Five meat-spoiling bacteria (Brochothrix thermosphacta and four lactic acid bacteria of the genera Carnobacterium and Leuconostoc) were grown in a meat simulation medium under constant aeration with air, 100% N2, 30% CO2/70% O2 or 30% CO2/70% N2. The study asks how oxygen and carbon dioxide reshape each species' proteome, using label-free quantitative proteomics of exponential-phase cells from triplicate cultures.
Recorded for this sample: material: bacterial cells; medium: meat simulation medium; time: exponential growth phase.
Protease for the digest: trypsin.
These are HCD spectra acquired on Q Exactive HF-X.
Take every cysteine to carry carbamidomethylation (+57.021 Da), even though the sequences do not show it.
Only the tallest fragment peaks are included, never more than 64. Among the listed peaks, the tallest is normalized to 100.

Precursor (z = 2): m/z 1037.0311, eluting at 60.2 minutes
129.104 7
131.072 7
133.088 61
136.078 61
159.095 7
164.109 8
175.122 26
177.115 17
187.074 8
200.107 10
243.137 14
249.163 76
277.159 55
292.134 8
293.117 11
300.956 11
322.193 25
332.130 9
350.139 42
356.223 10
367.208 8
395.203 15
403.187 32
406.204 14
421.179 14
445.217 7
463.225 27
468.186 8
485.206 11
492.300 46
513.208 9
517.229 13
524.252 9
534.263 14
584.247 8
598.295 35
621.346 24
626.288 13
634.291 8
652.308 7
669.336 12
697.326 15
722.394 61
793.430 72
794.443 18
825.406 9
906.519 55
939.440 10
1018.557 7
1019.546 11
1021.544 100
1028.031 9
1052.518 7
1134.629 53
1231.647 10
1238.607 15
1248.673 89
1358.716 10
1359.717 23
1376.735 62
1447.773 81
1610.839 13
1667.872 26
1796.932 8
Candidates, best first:
1. LYEGYAQNLDLATEGLFR (uncertain, 60%)
2. LYEGYAQNLDIATEGLFR (outside chance, 35%)
Ions assigned, taking the likeliest candidate:
imm Y 136.08
y(1) 175.12
EG internal 187.07
AQ internal 200.11
a(2) 249.16
b(2) 277.16
GYA internal 292.13
YE internal 293.12
y(2) 322.19
YEG-H2O internal 332.13
YEG internal 350.14
b(3) 406.20
EGYA internal 421.18
b(4)-H2O 445.22
b(4) 463.23
y(4) 492.30
YEGY internal 513.21
a(5) 598.30
y(5) 621.35
b(5) 626.29
a(6) 669.34
b(6) 697.33
y(6) 722.39
y(7) 793.43
y(8) 906.52
b(8) 939.44
y(9) 1021.54
prec-H2O 2+ 1028.03
b(9) 1052.52
y(10) 1134.63
y(11)-NH3 1231.65
y(11) 1248.67
y(12)-H2O 1358.72
y(12)-NH3 1359.72
y(12) 1376.74
y(13) 1447.77
y(14) 1610.84
y(15) 1667.87